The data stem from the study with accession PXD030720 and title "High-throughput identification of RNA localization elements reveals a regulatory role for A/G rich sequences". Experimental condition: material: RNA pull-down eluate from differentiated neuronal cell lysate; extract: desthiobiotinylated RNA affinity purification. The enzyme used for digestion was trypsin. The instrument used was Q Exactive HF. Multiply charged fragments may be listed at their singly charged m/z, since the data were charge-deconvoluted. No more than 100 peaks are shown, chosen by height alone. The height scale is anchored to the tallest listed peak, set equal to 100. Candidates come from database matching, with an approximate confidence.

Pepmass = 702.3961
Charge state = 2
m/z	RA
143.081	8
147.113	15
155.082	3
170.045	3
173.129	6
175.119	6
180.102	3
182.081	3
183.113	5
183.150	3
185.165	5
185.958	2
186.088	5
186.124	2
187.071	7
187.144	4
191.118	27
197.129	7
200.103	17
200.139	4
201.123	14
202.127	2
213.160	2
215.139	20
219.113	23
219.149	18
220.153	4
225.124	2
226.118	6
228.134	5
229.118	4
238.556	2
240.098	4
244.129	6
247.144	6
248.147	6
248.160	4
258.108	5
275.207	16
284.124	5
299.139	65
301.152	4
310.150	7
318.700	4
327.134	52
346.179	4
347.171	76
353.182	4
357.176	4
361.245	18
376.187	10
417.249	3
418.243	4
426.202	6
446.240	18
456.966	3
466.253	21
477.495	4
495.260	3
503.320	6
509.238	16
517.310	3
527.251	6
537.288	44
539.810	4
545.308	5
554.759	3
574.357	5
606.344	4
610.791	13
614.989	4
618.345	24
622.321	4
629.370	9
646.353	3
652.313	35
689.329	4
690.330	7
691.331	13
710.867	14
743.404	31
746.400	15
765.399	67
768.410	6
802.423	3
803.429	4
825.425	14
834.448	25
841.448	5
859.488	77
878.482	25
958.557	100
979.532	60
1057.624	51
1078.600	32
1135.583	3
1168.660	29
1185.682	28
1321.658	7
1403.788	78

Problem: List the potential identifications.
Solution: FAQVVLQDLDKK - 99%

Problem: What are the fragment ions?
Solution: 147.113 y1, 191.118 a2, 219.113 b2, 275.207 y2, 347.171 b3, 357.176 internal-LQD, 418.243 a4, 446.240 b4, 503.320 y4, 517.310 a5, 545.308 b5, 618.345 y5, 746.400 y6, 859.488 y7, 958.557 y8, 1057.624 y9, 1168.660 y10-NH3, 1185.682 y10, 1403.788 precursor

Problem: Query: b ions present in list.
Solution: b2, b3, b4 and b5.

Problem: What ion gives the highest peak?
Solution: m/z 958.557: y8, the last 8 residues (VLQDLDKK), charge 1+.